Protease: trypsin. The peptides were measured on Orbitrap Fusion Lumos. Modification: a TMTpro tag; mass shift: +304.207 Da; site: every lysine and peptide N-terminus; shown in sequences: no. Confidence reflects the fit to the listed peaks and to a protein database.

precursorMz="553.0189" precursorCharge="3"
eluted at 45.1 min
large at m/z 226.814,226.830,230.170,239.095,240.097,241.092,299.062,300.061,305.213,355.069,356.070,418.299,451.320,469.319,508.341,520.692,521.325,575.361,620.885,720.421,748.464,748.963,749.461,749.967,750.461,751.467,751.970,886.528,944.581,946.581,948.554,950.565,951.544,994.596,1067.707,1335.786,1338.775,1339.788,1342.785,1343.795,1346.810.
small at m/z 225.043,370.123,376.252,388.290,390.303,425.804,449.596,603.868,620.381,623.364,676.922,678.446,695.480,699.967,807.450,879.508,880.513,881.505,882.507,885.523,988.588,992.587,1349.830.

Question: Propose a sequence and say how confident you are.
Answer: IKSPN[+0.9840]GK (prob. 99%)

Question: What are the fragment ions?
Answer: 305.213 (whole tag) | 390.303 (a1) | 418.299 (b1) | 425.804 (b2^2+) | 451.320 (y1) | 469.319 (b3^2+) | 508.341 (y2) | 575.361 (b5^2+) | 603.868 (b6^2+) | 620.381 (y6^2+) | 620.885 (y6^2+ M+1) | 623.364 (y3) | 720.421 (y4) | 807.450 (y5)

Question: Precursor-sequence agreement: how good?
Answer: Calculation gives m/z 553.0203, hence an error of -2.6 ppm.

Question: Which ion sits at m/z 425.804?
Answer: You are looking at b2^2+ at m/z 425.804, which corresponds to the first 2 residues (IK), charge 2+.